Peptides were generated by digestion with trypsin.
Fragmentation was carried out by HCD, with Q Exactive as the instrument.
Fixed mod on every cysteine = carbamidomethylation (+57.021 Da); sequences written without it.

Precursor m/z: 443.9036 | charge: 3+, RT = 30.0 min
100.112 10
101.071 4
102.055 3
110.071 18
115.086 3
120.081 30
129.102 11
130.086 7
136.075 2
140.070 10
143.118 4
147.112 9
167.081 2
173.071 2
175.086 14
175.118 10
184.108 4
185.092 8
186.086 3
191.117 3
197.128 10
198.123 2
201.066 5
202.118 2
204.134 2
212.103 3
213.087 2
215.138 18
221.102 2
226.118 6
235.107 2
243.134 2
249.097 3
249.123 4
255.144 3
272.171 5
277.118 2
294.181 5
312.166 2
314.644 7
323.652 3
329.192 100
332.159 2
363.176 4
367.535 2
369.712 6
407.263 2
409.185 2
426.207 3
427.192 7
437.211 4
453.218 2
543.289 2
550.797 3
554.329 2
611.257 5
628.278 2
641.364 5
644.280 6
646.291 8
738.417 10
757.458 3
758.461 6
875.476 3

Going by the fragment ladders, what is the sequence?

Precursor neutral mass is 1328.689 Da (m/z 443.9036, charge state 3+).

y series, C-terminal residue first, counted from water plus a proton (19.018):
y1 147.112: +128.094 = K
y2 294.181: +147.069 = F
y3 407.263: +113.082 = L/I
y4 554.329: +147.066 = F
y5 641.364: +87.035 = S
y6 738.417: +97.053 = P
y7 875.476: +137.059 = H
MH+ - last y ion: 454.22 = residues left unassigned

The steps fix <454.22>HPSFLFK, where a mass stands for residues that they leave open. L = Leu or Ile.

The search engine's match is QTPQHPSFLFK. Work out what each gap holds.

454.22: QTPQ, 454.218 by calculation
Peptide mass: 1328.688 Da (calculated).

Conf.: very high, 99%
Ions assigned: 120.081 (immonium F), 110.071 (immonium H), 129.102 (y1-H2O+), 738.417 (y6+), 147.112 (y1+), 130.086 (y1-NH3+), 369.712 (y6++), 294.181 (y2+), 641.364 (y5+), 101.071 (a1+), 363.176 (internal PQH), 437.211 (b4-H2O+), 212.103 (b2-H2O+), 875.476 (y7+), 550.797 (y9++), 332.159 (internal PSF), 367.535 (y9+++), 554.329 (y4+), 213.087 (b2-NH3+), 453.218 (b8-H2O++), 204.134 (y3++), 407.263 (y3+), 202.118 (a2+)